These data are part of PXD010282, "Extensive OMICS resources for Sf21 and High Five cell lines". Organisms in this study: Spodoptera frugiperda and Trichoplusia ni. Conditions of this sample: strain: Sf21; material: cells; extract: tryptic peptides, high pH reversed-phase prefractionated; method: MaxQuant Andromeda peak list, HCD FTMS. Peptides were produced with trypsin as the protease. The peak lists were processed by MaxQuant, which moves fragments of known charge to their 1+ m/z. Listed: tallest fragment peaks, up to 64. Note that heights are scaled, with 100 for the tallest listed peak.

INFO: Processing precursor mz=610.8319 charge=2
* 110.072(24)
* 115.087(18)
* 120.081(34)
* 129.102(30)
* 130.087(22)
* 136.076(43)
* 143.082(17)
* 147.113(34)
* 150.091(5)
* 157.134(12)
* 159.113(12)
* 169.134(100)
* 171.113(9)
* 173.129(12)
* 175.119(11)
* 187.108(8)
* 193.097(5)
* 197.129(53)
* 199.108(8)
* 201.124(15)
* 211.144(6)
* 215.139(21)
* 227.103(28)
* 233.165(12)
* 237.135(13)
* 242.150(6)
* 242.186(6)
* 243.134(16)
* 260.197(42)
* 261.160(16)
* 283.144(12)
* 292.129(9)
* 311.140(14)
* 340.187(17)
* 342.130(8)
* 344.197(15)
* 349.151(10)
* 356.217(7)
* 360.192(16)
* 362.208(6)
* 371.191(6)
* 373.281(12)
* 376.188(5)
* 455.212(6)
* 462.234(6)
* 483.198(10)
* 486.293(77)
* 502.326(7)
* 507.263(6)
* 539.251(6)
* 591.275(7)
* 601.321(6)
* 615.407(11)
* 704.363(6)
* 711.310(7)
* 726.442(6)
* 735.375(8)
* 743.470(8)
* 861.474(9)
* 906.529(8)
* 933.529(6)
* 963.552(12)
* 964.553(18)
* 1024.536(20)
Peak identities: immonium F 120.081, y1-H2O 129.102, y1-NH3 130.087, immonium Y 136.076, y1 147.113, a2 169.134, b2 197.129, int. PE-CO 199.108, int. EI-CO 215.139, int. PE 227.103, int. FL-CO 233.165, y2-H2O 242.186, int. EI 243.134, y2 260.197, int. FL 261.160, int. YF-CO 283.144, int. YF 311.140, int. PEI 340.187, int. DPE 342.130, b3 360.192, int. FLD 376.188, int. LDPE 455.212, y4 486.293, b4 507.263, int. YFLD 539.251, y5 601.321, b6 735.375, y7 861.474, y8 1024.536
Top candidate: PVYFLDPEIK [possible]; else PVYFIDPEIK [unlikely]